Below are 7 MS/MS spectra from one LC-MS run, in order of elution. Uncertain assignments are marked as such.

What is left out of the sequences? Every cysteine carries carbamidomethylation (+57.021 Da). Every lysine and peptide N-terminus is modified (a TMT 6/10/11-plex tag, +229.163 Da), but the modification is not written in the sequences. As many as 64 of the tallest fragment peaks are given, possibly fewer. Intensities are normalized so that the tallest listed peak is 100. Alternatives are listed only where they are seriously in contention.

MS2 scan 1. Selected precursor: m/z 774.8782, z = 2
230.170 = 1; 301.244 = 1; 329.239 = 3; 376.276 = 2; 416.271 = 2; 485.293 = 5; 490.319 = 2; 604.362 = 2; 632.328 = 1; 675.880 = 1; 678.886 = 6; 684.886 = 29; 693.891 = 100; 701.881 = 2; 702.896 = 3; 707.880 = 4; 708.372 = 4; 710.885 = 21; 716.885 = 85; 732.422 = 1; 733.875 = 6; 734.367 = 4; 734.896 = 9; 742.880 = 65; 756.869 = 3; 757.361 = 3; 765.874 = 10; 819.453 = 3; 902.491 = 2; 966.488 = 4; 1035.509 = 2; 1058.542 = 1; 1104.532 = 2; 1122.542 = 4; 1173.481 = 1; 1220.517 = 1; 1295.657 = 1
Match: VSS[Phospho]M[Oxidation]SQNNK
Match confidence: probable
Mods: phosphorylation on S3 and oxidation on M4 | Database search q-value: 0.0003 | Measured neutral mass: 1547.742 Da
Peak labels: 230.170 (cleaved tag) | 301.244 (a1) | 329.239 (b1) | 376.276 (y1) | 416.271 (b2) | 485.293 (b3-H3PO4) | 490.319 (y2) | 604.362 (y3) | 632.328 (b4-H3PO4) | 732.422 (y4) | 742.880 (precursor-CH4SO²⁺) | 765.874 (precursor-H2O²⁺) | 819.453 (y5) | 902.491 (y6-CH4SO) | 966.488 (y6) | 1035.509 (y7-H3PO4) | 1122.542 (y8-H3PO4) | 1173.481 (b8) | 1220.517 (y8)

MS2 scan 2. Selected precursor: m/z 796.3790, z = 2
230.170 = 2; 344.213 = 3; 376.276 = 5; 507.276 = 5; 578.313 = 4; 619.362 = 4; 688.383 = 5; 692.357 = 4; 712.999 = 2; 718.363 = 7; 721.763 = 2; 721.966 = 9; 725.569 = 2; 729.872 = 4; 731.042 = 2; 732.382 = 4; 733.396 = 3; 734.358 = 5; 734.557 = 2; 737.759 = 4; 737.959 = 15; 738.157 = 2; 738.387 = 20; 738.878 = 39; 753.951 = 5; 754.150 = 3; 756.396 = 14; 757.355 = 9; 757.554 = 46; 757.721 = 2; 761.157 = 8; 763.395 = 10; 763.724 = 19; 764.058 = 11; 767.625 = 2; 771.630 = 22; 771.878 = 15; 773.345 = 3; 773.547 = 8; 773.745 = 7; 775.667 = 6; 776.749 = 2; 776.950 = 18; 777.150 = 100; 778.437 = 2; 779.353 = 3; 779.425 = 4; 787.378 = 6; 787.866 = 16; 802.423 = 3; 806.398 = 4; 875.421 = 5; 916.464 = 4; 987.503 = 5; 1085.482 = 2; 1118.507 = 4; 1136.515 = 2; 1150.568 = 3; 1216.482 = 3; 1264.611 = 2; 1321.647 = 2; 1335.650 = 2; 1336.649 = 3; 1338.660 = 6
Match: NYANNS[Phospho]NEK
Match confidence: confident
Mods: phosphorylation on S6 | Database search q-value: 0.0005 | Measured neutral mass: 1590.743 Da
Peak labels: 230.170 (cleaved tag) | 344.213 (b1) | 376.276 (y1) | 507.276 (b2) | 578.313 (b3) | 619.362 (y3) | 688.383 (y4-H3PO4) | 692.357 (b4) | 787.378 (precursor-H2O²⁺) | 787.866 (precursor-NH3²⁺) | 802.423 (y5-H3PO4) | 806.398 (b5) | 875.421 (b6-H3PO4) | 916.464 (y6-H3PO4) | 987.503 (y7-H3PO4) | 1085.482 (y7) | 1118.507 (b8-H3PO4) | 1150.568 (y8-H3PO4) | 1216.482 (b8)

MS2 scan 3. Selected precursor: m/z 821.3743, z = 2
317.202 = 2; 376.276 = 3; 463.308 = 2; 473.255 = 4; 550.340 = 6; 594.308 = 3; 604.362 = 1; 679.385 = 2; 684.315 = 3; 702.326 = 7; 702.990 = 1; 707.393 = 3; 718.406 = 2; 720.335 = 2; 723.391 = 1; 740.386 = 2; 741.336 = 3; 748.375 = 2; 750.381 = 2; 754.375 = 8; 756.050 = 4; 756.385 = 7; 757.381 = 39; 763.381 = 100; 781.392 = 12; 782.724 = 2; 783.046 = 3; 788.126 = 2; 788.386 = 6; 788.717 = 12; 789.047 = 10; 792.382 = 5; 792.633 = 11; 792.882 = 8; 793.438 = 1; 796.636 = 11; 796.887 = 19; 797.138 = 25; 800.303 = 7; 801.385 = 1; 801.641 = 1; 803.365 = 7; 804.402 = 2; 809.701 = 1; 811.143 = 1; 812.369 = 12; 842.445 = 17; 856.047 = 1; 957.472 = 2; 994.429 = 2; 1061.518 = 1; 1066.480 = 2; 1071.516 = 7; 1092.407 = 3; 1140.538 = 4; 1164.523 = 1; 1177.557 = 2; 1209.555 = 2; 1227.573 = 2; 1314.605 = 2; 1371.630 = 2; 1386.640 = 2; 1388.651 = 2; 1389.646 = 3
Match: SSS[Phospho]NDYESSK
Match confidence: likely
Other candidates: SS[Phospho]SNDYESSK, unlikely
Measured neutral mass: 1640.734 Da
Peak labels (top candidate): 317.202 (b1) | 376.276 (y1) | 463.308 (y2) | 473.255 (b3-H3PO4) | 550.340 (y3) | 679.385 (y4) | 702.326 (b5-H3PO4) | 800.303 (b5) | 812.369 (precursor-H2O²⁺) | 842.445 (y5) | 957.472 (y6) | 994.429 (b7-H3PO4) | 1071.516 (y7) | 1092.407 (b7) | 1140.538 (y8-H3PO4) | 1227.573 (y9-H3PO4)

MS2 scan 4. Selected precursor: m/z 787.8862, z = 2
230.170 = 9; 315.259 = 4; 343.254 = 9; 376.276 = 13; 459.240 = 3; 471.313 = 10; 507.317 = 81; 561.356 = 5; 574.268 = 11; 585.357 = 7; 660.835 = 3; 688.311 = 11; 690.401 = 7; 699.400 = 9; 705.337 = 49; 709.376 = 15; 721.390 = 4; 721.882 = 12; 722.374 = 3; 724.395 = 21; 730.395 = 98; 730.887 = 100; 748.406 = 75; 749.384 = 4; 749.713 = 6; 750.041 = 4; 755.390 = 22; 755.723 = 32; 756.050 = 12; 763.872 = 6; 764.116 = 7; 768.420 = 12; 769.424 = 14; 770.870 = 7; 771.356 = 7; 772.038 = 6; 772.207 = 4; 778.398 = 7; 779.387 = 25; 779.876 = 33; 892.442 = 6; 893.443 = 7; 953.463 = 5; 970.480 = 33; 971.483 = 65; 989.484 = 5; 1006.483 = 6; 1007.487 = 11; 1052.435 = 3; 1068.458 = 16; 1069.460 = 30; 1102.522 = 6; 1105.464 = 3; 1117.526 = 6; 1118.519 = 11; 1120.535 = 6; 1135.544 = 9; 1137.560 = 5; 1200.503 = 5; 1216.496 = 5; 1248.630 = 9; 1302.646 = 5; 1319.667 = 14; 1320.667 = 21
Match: LQNNS[Phospho]SDMK
Match confidence: confident
Mods: phosphorylation on S5 | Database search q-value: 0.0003 | Measured neutral mass: 1573.758 Da
Peak labels: 230.170 (cleaved tag) | 315.259 (a1) | 343.254 (b1) | 376.276 (y1) | 471.313 (b2) | 507.317 (y2) | 585.357 (b3) | 699.400 (b4) | 709.376 (y4) | 768.420 (b5-H3PO4) | 778.398 (y5-H3PO4) | 892.442 (y6-H3PO4) | 970.480 (b7-H3PO4) | 1006.483 (y7-H3PO4) | 1068.458 (b7)

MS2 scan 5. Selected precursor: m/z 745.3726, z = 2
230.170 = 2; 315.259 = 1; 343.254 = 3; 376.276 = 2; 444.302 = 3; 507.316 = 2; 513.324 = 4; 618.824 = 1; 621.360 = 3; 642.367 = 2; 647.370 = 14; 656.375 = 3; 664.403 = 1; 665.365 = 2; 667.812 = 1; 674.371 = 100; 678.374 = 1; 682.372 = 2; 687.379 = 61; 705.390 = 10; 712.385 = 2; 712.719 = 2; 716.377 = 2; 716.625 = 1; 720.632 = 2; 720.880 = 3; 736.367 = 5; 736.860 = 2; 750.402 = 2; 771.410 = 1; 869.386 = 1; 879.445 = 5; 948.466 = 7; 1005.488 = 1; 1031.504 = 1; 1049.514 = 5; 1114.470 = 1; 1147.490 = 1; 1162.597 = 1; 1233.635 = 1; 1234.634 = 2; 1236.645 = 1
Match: ITS[Phospho]EENMK
Match confidence: confident
Mods: phosphorylation on S3 | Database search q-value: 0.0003 | Measured neutral mass: 1488.731 Da
Peak labels: 230.170 (cleaved tag) | 315.259 (a1) | 343.254 (b1) | 376.276 (y1) | 444.302 (b2) | 507.316 (y2) | 513.324 (b3-H3PO4) | 621.360 (y3) | 642.367 (b4-H3PO4) | 736.367 (precursor-H2O²⁺) | 736.860 (precursor-NH3²⁺) | 750.402 (y4) | 771.410 (b5-H3PO4) | 869.386 (b5) | 879.445 (y5) | 948.466 (y6-H3PO4) | 1049.514 (y7-H3PO4) | 1114.470 (b7) | 1147.490 (y7)

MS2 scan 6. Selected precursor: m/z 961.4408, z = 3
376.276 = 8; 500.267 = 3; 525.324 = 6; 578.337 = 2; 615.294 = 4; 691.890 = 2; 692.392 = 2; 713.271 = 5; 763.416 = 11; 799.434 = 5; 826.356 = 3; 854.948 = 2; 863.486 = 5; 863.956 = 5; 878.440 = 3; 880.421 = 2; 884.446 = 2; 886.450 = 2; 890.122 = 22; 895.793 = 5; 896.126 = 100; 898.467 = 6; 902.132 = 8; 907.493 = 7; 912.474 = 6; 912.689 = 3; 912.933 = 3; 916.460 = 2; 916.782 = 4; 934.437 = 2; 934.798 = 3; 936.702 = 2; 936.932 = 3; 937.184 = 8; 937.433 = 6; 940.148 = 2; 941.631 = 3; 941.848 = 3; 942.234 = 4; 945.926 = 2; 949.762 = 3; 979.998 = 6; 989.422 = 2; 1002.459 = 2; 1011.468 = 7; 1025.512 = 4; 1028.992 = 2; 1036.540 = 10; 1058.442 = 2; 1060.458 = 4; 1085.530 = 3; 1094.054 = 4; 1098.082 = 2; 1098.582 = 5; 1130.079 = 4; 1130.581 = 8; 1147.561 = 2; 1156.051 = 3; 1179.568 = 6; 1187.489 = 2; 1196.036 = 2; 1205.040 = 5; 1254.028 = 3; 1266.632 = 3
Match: SNS[Phospho]DIYS[Phospho]ESQKFDNASDK
Match confidence: likely
Other candidates: S[Phospho]NSDIYS[Phospho]ESQKFDNASDK, unlikely
Measured neutral mass: 2881.301 Da
Peak labels (top candidate): 376.276 (y1) | 500.267 (b3-H3PO4) | 578.337 (y3) | 615.294 (b4-H3PO4) | 691.890 (y8²⁺) | 692.392 (y8²⁺ 13C) | 713.271 (b4) | 763.416 (y5) | 799.434 (y10²⁺) | 826.356 (b5) | 854.948 (y11-H2O²⁺) | 863.956 (y11²⁺) | 878.440 (y6) | 880.421 (b11-H3PO4²⁺) | 898.467 (y12-H3PO4²⁺) | 979.998 (y13-H3PO4²⁺) | 989.422 (b6) | 1011.468 (b13-H3PO4²⁺) | 1025.512 (y7) | 1028.992 (y13²⁺) | 1036.540 (y14-H3PO4²⁺) | 1058.442 (b7-H3PO4) | 1060.458 (b13²⁺) | 1085.530 (y14²⁺) | 1094.054 (y15-H3PO4²⁺) | 1187.489 (b8-H3PO4) | 1205.040 (b17-H3PO4²⁺) | 1254.028 (b17²⁺)

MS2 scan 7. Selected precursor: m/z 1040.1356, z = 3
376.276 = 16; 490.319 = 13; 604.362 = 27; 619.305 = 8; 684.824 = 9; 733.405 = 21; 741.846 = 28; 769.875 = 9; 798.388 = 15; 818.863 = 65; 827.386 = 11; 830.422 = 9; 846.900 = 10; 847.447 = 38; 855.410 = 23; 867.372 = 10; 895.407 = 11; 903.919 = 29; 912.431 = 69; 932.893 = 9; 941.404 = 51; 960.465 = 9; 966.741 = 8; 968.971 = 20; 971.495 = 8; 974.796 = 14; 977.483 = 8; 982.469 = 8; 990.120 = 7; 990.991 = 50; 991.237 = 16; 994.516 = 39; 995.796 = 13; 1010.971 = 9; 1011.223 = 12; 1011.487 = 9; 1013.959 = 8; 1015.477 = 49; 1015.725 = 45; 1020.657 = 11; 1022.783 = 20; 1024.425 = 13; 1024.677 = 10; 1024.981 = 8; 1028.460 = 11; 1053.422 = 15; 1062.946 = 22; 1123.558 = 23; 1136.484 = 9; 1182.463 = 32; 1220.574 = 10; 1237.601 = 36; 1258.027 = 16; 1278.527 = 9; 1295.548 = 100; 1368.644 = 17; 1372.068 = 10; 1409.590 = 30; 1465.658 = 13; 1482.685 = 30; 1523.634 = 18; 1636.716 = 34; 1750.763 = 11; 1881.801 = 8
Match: NGNDS[Phospho]QQEINNLNMNEFNENNK
Match confidence: confident
Mods: phosphorylation on S5 | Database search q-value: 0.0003 | Measured neutral mass: 3117.385 Da
Peak labels: 376.276 (y1) | 490.319 (y2) | 604.362 (y3) | 619.305 (y8²⁺) | 684.824 (y9²⁺) | 733.405 (y4) | 741.846 (y10²⁺) | 798.388 (y11²⁺) | 827.386 (b6-H3PO4) | 830.422 (y5-NH3) | 846.900 (y12-NH3²⁺) | 847.447 (y5) | 855.410 (y12²⁺) | 903.919 (y13-NH3²⁺) | 912.431 (y13²⁺) | 960.465 (y14-NH3²⁺) | 968.971 (y14²⁺) | 977.483 (y6-NH3) | 994.516 (y6) | 1024.981 (y15-NH3²⁺) | 1053.422 (b7) | 1123.558 (y7) | 1182.463 (b8) | 1220.574 (y8-NH3) | 1237.601 (y8) | 1278.527 (b9-NH3) | 1295.548 (b9) | 1368.644 (y9) | 1409.590 (b10) | 1465.658 (y10-NH3) | 1482.685 (y10) | 1523.634 (b11) | 1636.716 (b12) | 1750.763 (b13) | 1881.801 (b14)

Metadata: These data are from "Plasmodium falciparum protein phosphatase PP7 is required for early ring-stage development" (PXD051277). Taxon: Plasmodium falciparum 3D7. Conditions of this sample: strain: 3D7 DiCre PP7-HA:loxP; material: schizonts (saponin-lysed parasite pellet); medium: RPMI 1640 with Albumax II in human erythrocytes; extract: SMOAC phosphopeptide enrichment, basic reversed-phase fractionation; tmt channels: vehicle (DMSO) vs rapamycin-induced PP7 disruption, 5 each; fraction: fraction 4. Digested with trypsin. The peptide ions were fragmented by CID; the mass spectrometer was Orbitrap Eclipse.